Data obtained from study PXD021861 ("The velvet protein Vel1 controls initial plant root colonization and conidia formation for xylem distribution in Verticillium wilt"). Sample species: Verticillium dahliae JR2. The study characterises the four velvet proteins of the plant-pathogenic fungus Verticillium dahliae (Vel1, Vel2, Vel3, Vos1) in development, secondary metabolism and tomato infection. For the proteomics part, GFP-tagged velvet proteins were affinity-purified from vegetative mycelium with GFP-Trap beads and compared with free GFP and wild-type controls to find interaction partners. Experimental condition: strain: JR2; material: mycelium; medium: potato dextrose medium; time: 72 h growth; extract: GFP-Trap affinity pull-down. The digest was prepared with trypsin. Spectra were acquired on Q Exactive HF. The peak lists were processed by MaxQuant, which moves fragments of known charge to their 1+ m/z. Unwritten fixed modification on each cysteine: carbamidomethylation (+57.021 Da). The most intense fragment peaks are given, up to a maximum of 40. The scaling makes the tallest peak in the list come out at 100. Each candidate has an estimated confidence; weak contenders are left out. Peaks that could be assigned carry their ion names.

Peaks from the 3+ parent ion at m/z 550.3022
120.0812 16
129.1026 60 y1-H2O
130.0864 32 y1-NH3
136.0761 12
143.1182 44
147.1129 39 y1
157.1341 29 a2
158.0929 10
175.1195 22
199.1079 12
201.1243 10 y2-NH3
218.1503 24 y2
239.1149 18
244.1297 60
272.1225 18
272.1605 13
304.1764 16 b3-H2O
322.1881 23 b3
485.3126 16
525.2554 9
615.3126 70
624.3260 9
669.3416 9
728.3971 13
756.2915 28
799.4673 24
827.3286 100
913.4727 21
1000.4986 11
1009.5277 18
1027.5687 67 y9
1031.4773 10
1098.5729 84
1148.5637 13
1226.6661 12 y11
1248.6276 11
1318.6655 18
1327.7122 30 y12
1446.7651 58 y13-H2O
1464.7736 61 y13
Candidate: AIHTAQPGWRDVVAK (probable, 90%)
Formula: C74H117N23O20; Calculated mass: 1647.8845 Da; Mass error: +0.1 ppm; Explained intensity: 40%; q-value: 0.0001; Measured neutral mass: 1647.885 Da; Order taken from the database: A1-I2, A5-Q6, P7-V13